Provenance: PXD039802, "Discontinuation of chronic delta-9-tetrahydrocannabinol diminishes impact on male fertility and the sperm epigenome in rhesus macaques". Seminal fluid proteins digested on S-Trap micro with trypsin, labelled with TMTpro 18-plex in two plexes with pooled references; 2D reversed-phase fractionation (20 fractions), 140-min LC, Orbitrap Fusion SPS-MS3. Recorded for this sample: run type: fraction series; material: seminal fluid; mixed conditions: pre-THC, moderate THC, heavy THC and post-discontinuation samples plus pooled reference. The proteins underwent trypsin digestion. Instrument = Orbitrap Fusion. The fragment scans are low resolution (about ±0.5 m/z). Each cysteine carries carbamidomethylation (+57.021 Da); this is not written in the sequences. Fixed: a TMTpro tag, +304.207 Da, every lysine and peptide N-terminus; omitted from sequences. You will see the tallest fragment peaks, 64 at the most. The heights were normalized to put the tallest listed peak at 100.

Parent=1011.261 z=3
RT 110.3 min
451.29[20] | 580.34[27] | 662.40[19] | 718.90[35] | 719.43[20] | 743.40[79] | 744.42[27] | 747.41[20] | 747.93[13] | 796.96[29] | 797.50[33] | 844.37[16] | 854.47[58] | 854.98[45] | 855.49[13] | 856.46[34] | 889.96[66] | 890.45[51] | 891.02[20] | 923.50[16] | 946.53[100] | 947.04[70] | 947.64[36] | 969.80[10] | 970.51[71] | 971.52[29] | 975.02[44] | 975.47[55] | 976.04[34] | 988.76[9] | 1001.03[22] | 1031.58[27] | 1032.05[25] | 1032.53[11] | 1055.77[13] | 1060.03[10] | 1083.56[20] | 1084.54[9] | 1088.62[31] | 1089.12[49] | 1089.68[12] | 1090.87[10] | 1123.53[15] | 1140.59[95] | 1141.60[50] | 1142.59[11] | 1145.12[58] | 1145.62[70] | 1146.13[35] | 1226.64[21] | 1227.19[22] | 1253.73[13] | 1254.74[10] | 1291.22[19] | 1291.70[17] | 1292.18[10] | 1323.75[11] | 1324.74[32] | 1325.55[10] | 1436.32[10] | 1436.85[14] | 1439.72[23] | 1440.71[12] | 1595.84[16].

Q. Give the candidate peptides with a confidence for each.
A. KGTELWLGVDALGLNIYEK 99%

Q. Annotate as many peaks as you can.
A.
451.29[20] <y1> | 580.34[27] <y2> | 662.40[19] <b6^2> | 718.90[35] <b7^2> | 719.43[20] <unassigned> | 743.40[79] <y3> | 744.42[27] <y3 M+1> | 747.41[20] <b8^2> | 747.93[13] <unassigned> | 796.96[29] <b9^2> | 797.50[33] <unassigned> | 844.37[16] <unassigned> | 854.47[58] <b10^2> | 854.98[45] <unassigned> | 855.49[13] <unassigned> | 856.46[34] <y4> | 889.96[66] <b11^2> | 890.45[51] <unassigned> | 891.02[20] <unassigned> | 923.50[16] <unassigned> | 946.53[100] <b12^2> | 947.04[70] <unassigned> | 947.64[36] <unassigned> | 969.80[10] <unassigned> | 970.51[71] <y5> | 971.52[29] <y5 M+1> | 975.02[44] <unassigned> | 975.47[55] <b13^2> | 976.04[34] <unassigned> | 988.76[9] <unassigned> | 1001.03[22] <unassigned> | 1031.58[27] <b14^2> | 1032.05[25] <unassigned> | 1032.53[11] <unassigned> | 1055.77[13] <unassigned> | 1060.03[10] <y16-H2O^2> | 1083.56[20] <y6> | 1084.54[9] <y6 M+1> | 1088.62[31] <unassigned> | 1089.12[49] <b15^2> | 1089.68[12] <unassigned> | 1090.87[10] <unassigned> | 1123.53[15] <y7-NH3> | 1140.59[95] <y7> | 1141.60[50] <y7 M+1> | 1142.59[11] <unassigned> | 1145.12[58] <unassigned> | 1145.62[70] <b16^2> | 1146.13[35] <unassigned> | 1226.64[21] <unassigned> | 1227.19[22] <b17^2> | 1253.73[13] <y8> | 1254.74[10] <y8 M+1> | 1291.22[19] <b18^2> | 1291.70[17] <unassigned> | 1292.18[10] <unassigned> | 1323.75[11] <b6> | 1324.74[32] <y9> | 1325.55[10] <y9 M+1> | 1436.32[10] <unassigned> | 1436.85[14] <b7> | 1439.72[23] <y10> | 1440.71[12] <y10 M+1> | 1595.84[16] <y12>.

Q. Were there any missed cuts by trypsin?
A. Total missed: 1 (after K1).

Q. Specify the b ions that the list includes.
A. b6, b7, b8, b9, b10, b11, b12, b13, b14, b15, b16, b17 and b18.

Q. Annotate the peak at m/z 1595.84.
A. m/z 1595.84 = y12; the last 12 residues (GVDALGLNIYEK), charge 1+.